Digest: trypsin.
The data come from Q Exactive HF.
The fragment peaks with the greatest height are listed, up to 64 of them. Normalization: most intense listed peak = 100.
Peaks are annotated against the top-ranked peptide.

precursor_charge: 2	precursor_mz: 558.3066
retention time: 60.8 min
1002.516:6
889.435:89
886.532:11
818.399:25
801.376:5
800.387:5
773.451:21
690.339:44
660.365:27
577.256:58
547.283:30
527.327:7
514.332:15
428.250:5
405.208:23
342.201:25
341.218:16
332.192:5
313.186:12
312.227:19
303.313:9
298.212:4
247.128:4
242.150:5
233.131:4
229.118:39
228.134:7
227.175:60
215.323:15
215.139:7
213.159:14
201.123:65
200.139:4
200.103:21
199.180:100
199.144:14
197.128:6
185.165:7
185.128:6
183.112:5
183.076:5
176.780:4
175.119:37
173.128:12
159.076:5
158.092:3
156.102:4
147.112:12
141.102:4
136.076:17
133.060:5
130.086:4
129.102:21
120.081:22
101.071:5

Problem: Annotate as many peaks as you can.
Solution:
y1 +R	175.119
y3 +TE	405.208
y5 +GD	577.256
y6 +L	690.339
y7 +Q	818.399
y8 +A	889.435
y9 +L	1002.516
b2 +LL	227.175
b3 +A	298.212
y1-17	158.092
y7-18	800.387
y7-17	801.376
a2	199.180
internal LA	185.128
internal AQ	200.103
internal QL	242.150
internal LAQ	313.186
imm Q	101.071

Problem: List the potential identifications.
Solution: LLAQLGDTER (99%)
Looks chimeric with: DILLISQNAK [z=2] - y1 147.112, b2 229.118, y3 332.192, b3 342.201, y5 547.283, y6 660.365, y7 773.451, y8 886.532